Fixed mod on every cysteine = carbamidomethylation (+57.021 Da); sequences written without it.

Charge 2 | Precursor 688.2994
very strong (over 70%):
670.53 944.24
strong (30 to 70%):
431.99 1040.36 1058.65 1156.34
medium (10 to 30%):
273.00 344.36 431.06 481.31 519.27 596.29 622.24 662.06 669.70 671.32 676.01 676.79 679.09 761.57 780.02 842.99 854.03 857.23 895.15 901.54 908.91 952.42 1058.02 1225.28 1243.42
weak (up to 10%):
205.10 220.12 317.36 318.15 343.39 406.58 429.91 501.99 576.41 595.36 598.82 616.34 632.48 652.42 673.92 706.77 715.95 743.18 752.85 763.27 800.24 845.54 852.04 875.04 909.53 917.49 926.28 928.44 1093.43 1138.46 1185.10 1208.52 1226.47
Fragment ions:
- 220.12: y2+
- 481.31: y5+
- 596.29: y6+
- 743.18: y7+
- 800.24: y8+
- 857.23: y9+
- 944.24: y10+
- 1058.65: y11+
- 205.10: b2+
- 318.15: b3+
- 431.99: b4+
- 519.27: b5+
- 576.41: b6+
- 780.02: b8+
- 895.15: b9+
- 952.42: b10+
- 1156.34: b12+
- 1243.42: b13+
- 926.28: y10-H2O+
- 501.99: b5-NH3+
- 616.34: b7-NH3+
- 763.27: b8-NH3+
- 1138.46: b12-H2O+
- 1225.28: b13-H2O+
- 679.09: p-H2O++
Sequences that fit:
1. GFLNSGGFDGGFSN (firm)
Modified residues: none | Calculated mass: 1374.5840 Da | Precursor error: +0.1 ppm | Bond coverage: 11 of 13 | Protein's organism: Nephila pilipes

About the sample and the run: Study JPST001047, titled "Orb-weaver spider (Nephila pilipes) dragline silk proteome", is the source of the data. The origin of the sample is Nephila pilipes. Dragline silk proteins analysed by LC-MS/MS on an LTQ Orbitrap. Sample details: material: dragline silk. Peptides were generated by digestion with trypsin. The data come from LTQ Orbitrap. MS2 resolution: low (0.5 m/z tolerance).